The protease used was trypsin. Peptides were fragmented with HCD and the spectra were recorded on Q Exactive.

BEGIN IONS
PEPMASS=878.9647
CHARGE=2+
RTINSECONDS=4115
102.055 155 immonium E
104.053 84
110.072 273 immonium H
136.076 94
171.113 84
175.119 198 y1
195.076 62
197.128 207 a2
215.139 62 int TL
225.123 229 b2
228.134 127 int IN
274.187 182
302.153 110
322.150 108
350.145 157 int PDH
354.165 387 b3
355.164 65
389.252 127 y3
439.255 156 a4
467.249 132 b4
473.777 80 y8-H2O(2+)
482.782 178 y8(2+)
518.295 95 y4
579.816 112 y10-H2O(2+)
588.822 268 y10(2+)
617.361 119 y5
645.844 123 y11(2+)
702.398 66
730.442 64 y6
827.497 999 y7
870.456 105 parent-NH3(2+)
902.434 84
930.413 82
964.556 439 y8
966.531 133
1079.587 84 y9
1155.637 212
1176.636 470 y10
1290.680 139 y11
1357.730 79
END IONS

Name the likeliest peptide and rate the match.
1) [Gln->pyro-Glu]-QLEINPDHPIVETLR | 0.99